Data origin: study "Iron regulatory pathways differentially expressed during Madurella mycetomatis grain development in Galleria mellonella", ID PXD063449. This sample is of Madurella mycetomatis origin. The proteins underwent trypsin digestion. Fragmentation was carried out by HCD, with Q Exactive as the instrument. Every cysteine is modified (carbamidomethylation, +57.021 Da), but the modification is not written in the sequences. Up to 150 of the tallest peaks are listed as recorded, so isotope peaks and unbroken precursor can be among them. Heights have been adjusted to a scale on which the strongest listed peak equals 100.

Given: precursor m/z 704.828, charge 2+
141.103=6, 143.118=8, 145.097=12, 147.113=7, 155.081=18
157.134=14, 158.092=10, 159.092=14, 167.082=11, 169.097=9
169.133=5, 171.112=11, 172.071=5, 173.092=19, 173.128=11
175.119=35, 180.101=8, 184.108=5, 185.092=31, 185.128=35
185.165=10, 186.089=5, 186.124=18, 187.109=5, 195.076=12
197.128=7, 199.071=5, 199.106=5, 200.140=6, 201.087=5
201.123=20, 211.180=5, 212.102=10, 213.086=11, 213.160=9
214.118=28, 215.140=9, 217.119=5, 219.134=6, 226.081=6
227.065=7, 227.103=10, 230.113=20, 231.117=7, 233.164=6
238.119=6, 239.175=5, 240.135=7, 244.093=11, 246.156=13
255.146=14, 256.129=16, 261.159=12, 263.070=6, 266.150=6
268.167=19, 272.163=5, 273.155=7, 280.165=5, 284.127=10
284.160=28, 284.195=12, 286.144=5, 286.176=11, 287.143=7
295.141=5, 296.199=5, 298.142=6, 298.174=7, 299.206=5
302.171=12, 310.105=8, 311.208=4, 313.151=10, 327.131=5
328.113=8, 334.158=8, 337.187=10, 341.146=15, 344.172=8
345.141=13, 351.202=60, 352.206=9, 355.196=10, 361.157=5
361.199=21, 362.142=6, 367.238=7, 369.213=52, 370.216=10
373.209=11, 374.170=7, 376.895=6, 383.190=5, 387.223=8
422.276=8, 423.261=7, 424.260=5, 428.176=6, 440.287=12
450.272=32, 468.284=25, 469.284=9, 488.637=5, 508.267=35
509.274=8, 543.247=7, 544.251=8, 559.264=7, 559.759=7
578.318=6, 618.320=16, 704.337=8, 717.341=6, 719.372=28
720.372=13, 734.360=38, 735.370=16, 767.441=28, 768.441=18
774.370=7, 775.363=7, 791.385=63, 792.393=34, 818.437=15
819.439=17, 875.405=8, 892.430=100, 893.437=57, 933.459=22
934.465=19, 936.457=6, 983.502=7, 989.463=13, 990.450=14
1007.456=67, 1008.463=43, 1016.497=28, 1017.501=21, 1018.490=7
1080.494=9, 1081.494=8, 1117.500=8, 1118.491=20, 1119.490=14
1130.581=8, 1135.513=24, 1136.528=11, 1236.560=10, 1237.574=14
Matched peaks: 175.12: y1 +R, 361.20: y2 +W, 508.27: y3 +F, 734.36: y5 +PE, 791.39: y6 +G, 892.43: y7 +T, 1007.46: y8 +D, 1135.51: y9 +Q, 1236.56: y10 +T, 173.09: b2 +AT, 158.09: y1-NH3, 344.17: y2-NH3, 717.34: y5-NH3, 875.41: y7-NH3, 1117.50: y9-H2O, 1118.49: y9-NH3, 155.08: b2-H2O, 256.13: b3-H2O, 145.10: a2, 284.13: internal-GPE, 327.13: internal-TQD-H2O, 345.14: internal-TQD, 374.17: internal-PEF, 159.09: Imm-W, 509.27: y3 iso1, 792.39: y6 iso1, 893.44: y7 iso1, 1008.46: y8 iso1, 1119.49: y9-NH3 iso1, 1237.57: y10 iso1
Peptide: ATTQDTGPEFWR (prob. 99%)
Modified residues: none
Chemical formula: C62H89N17O21
Explained intensity: 35%
Backbone bonds with an ion: 9 of 11
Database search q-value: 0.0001
Taxon: Madurella mycetomatis
Order not fixed by the main ion series: A1-T2, P8-E9